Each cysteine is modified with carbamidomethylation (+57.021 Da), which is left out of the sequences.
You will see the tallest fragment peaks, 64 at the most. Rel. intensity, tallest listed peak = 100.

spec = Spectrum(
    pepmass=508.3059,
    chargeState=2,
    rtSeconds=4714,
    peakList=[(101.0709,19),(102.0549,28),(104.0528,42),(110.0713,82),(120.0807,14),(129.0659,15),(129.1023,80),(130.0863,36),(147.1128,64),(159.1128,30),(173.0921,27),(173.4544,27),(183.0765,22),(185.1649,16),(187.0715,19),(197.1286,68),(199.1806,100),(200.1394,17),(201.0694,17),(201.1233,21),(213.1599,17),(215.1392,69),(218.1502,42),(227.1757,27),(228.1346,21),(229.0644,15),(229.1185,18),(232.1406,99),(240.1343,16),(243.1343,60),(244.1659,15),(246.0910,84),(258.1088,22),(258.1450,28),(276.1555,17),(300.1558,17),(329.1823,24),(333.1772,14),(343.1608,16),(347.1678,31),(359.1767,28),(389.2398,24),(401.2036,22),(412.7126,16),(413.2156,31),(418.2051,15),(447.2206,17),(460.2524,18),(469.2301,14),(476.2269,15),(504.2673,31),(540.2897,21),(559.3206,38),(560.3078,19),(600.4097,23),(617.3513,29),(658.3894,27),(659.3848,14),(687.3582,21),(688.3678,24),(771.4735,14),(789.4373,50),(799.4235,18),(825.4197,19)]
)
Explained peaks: y1 = 147.1128, y2 = 276.1555, y3 = 389.2398, y4 = 504.2673, y5 = 617.3513, y7 = 789.4373, b2 = 227.1757, y1-H2O = 129.1023, y1-NH3 = 130.0863, y2-H2O = 258.1450, a2 = 199.1806, int(AID) = 300.1558, int(TAID) = 401.2036, imm E = 102.0549
Leading candidate: LLTAIDLEK, 0.99
PTMs: none
Calculated monoisotopic mass: 1014.5961 Da
Bond coverage: 6 of 8
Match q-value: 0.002
Taxon: Fusobacterium nucleatum

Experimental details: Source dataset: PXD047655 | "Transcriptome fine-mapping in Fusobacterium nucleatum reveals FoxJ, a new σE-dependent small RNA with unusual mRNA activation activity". The sample was obtained from Fusobacterium nucleatum subsp. nucleatum ATCC 23726. Gel band excision with in-gel trypsin digestion, or reduction/alkylation, acetone precipitation, Lys-C/trypsin digestion of total protein; nanoLC-MS/MS on Orbitrap Fusion ETD with EASY-nLC 1000; MaxQuant label-free quantification. Conditions of this sample: strain: ATCC 23726; material: cells; genome: NZ_CP028109.1. The protein sample was treated with trypsin for digestion. Which instrument and fragmentation? Orbitrap Fusion and HCD.